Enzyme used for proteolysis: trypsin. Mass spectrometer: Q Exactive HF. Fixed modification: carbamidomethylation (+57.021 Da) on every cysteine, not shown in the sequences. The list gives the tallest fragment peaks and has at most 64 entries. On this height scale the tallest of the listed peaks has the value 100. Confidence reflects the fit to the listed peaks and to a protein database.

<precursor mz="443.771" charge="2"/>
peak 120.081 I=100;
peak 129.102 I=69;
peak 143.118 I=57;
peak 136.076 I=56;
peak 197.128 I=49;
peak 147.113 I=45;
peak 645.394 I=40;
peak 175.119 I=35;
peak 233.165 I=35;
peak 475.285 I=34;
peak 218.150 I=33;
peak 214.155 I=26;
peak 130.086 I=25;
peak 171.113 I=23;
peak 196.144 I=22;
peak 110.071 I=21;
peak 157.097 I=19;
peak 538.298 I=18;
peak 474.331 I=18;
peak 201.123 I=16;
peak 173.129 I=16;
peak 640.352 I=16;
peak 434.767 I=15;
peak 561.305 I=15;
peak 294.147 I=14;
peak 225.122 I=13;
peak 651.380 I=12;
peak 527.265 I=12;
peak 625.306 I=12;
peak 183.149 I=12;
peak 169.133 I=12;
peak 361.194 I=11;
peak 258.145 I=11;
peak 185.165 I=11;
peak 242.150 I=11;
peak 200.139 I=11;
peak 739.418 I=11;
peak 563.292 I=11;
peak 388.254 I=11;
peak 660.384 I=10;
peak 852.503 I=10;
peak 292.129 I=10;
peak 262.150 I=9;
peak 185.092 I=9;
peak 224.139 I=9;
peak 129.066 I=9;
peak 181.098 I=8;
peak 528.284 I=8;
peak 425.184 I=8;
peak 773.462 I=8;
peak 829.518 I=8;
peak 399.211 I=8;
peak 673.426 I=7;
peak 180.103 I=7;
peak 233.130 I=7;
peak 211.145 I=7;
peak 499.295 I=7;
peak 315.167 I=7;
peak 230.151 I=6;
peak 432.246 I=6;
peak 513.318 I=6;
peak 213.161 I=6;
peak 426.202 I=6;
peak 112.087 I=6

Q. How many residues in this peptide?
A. Residues: 9.

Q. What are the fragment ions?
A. 129.10 = y1-H2O, 130.09 = y1-NH3, 147.11 = y1, 200.14 = y2-H2O, 201.12 = y2-NH3, 214.16 = a2, 218.15 = y2, 224.14 = b2-H2O, 225.12 = b2-NH3, 242.15 = b2, 258.15 = int GLS, 315.17 = int GLSG, 388.25 = y4, 434.77 = p-H2O 2+, 475.29 = y5, 538.30 = b6-H2O, 645.39 = y7, 651.38 = b7-H2O

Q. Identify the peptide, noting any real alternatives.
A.
1) QLGLSGIAK, probability 99%

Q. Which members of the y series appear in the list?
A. y1, y2, y4, y5 and y7.

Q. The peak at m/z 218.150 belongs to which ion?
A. m/z 218.150, ion y2, the last 2 residues (AK), charge 1+.

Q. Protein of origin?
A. Neurotrypsin (PRSS12, P56730), residues 320 to 328.